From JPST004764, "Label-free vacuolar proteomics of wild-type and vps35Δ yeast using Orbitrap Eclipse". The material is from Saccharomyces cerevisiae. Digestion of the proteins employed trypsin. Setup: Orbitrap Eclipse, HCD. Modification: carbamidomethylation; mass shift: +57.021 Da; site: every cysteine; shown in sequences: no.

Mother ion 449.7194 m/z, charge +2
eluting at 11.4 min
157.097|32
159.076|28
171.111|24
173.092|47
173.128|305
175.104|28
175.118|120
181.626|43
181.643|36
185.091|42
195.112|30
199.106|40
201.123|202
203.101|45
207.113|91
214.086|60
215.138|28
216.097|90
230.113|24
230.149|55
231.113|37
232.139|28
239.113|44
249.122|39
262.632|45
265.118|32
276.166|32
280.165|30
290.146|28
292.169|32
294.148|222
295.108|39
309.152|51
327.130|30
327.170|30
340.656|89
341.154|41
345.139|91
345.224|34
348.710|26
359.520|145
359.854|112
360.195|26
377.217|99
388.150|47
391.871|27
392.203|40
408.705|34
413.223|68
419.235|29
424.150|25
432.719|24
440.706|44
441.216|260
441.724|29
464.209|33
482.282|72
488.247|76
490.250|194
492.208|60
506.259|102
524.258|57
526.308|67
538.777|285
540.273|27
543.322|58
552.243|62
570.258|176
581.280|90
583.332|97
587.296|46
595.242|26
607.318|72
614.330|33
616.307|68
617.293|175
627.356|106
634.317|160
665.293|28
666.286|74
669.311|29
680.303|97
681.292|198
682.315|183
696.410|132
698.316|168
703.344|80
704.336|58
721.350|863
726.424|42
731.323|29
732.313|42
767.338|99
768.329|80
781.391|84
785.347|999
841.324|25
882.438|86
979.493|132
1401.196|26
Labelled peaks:
mz,ion
173.13,a2
201.12,b2
230.15,y2-CH4SO
294.15,y2
327.13,internal SQE-H2O
340.66,y5-H2O++
345.14,internal SQE
377.22,y3-CH4SO
424.15,internal EFM[+15.9949]
441.22,y3
492.21,internal SQEF
506.26,y4-CH4SO
552.24,y4-H2O
570.26,y4
634.32,y5-CH4SO
680.30,y5-H2O
681.29,y5-NH3
698.32,y5
721.35,y6-CH4SO
767.34,y6-H2O
768.33,y6-NH3
785.35,y6
Putative peptide: ISQEFM[+15.9949]K
Assignment confidence: very strong
Next best: n/a
PTMs: oxidation on M6
Monoisotopic mass: 897.4266 Da
Matched intensity: 49%
Protein match: Sorting nexin MVP1 (MVP1, P40959)
Observed mass: 897.424 Da
Residues whose order the peaks leave open: M6-K7
Probable second peptide in the scan: TAPPPTVTGPHDR (3+, m/z 449.23): b2 173.09, y1 175.12, y2 290.15, y4 524.26, y5 581.28, y7 781.39, y8 882.44, y9 979.49